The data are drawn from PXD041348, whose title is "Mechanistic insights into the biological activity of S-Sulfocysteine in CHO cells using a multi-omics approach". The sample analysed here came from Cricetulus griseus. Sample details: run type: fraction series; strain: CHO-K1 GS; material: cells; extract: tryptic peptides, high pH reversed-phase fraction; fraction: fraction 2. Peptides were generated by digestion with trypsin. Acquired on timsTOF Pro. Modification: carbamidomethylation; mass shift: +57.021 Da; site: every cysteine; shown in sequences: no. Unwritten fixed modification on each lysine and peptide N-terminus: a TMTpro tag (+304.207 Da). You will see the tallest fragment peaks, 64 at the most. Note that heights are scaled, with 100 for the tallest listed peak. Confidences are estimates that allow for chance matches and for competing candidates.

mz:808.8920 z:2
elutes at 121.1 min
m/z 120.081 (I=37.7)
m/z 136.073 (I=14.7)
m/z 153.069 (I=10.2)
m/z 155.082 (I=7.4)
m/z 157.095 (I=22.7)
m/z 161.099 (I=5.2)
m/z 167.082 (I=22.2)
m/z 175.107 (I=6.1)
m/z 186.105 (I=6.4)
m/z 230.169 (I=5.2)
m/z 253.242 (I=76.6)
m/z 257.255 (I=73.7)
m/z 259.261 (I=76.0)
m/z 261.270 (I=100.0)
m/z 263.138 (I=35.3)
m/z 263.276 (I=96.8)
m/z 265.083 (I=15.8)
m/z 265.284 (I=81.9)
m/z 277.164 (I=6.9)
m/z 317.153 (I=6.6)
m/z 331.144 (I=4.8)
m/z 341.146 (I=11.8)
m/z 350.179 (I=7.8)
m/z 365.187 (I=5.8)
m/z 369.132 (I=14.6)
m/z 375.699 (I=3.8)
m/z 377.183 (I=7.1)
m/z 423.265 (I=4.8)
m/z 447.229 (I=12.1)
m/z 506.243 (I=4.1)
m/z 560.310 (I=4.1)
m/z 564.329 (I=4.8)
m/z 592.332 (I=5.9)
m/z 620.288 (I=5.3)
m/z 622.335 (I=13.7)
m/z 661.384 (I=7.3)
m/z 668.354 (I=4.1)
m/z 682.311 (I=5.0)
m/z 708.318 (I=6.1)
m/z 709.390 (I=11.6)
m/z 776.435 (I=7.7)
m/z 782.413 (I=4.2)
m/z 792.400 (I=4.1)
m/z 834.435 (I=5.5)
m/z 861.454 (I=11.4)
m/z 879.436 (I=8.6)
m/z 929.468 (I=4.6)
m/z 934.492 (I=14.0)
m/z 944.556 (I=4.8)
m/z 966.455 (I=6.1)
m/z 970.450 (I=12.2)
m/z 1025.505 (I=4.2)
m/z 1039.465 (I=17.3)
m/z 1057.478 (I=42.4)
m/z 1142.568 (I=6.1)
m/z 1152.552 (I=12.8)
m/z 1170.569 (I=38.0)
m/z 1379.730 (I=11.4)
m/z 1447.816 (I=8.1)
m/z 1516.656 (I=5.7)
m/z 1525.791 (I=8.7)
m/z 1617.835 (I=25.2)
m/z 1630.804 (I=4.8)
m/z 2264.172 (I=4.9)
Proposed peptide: TSESTCSLPSPF [likely, 80%]; else something unlisted [unlikely, 20%]
Measured neutral mass: 1615.769 Da
Explained peaks: 263.138 (y2), 447.229 (y4), 560.310 (y5), 622.335 (b3), 970.450 (b6), 1057.478 (b7), 1170.569 (b8), 792.400 (b5-H2O), 1039.465 (b7-H2O), 1152.552 (b8-H2O), 1142.568 (a8), 120.081 (F immonium)